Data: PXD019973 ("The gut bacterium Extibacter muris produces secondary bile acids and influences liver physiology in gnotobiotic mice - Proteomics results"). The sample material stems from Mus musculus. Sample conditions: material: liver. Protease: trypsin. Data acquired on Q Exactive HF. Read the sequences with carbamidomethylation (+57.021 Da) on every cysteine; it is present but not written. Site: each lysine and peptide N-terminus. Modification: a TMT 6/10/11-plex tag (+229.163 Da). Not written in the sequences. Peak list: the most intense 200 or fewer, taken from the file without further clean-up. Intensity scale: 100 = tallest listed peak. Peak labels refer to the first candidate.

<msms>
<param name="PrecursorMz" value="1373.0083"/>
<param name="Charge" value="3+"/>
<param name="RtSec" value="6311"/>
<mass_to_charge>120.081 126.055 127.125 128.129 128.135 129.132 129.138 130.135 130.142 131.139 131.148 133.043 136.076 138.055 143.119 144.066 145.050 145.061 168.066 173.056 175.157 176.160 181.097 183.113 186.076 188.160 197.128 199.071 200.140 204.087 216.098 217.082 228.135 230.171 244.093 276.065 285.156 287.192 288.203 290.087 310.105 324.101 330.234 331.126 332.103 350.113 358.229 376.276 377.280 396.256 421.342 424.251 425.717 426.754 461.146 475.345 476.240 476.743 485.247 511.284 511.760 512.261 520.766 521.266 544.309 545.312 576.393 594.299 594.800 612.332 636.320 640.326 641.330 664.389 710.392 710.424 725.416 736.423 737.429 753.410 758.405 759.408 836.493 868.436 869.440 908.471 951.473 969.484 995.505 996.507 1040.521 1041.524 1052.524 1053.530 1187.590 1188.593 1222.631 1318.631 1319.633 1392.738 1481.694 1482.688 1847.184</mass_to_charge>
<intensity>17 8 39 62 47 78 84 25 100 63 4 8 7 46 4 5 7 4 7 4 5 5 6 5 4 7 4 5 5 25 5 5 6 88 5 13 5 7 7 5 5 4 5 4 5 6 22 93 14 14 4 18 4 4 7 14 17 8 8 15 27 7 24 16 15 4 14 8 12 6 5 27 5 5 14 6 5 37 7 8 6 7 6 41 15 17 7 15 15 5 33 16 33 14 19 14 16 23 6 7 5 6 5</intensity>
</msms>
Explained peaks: 376.276 -> y1, 475.345 -> y2, 576.393 -> y3, 736.423 -> y4, 908.471 -> y6, 995.505 -> y7, 1052.524 -> y8, 1222.631 -> y10, 1392.738 -> y12, 287.192 -> b1, 424.251 -> b2, 511.284 -> b3, 640.326 -> b4, 753.410 -> b5, 868.436 -> b6, 969.484 -> b7, 485.247 -> b7++, 1040.521 -> b8, 520.766 -> b8++, 1187.590 -> b9, 594.299 -> b9++, 1318.631 -> b10, 1481.694 -> b11, 425.717 -> b6-H2O++, 951.473 -> b7-H2O, 476.240 -> b7-H2O++, 511.760 -> b8-H2O++, 396.256 -> a2, 612.332 -> a4, 725.416 -> a5, 145.061 -> internal-GS, 173.056 -> internal-DG, 199.071 -> internal-SE-H2O, 200.140 -> internal-NI-CO, 216.098 -> internal-QS, 217.082 -> internal-SE, 228.135 -> internal-NI, 244.093 -> internal-EN, 276.065 -> internal-CD, 285.156 -> internal-GGLG, 324.101 -> internal-YC, 331.126 -> internal-SEN, 461.146 -> internal-CDGQ, 120.081 -> immonium F, 133.043 -> immonium C(cam), 136.076 -> immonium Y, 230.171 -> tag ion, 127.125 -> reporter, 128.129 -> reporter, 128.135 -> reporter, 129.132 -> reporter, 129.138 -> reporter, 130.135 -> reporter, 130.142 -> reporter, 131.139 -> reporter, 131.148 -> reporter, 377.280 -> y1 iso1, 476.743 -> b7-H2O++ iso1, 512.261 -> b8-H2O++ iso1, 521.266 -> b8++ iso1, 641.330 -> b4 iso1, 737.429 -> y4 iso1, 869.440 -> b6 iso1, 996.507 -> y7 iso1, 1041.524 -> b8 iso1, 1053.530 -> y8 iso1, 1188.593 -> b9 iso1, 1319.633 -> b10 iso1, 1482.688 -> b11 iso1
Best candidate: GHSELDTAFMYCDGQSENILGGLGLGLGSGDCTVK
Confidence in the match: 90%
Modified residues: only the fixed ones
Chemical formula: C169[13C]8H280N44[15N]2O60S3
Calculated monoisotopic mass: 4115.9644 Da
From protein: Aflatoxin B1 aldehyde reductase member 2 (Akr7a2, Q8CG76)
Location: 75-109
Taxon: Mus musculus
Residues the ladder does not order: C12-L23, G24-L25, G26-L27, G30-D31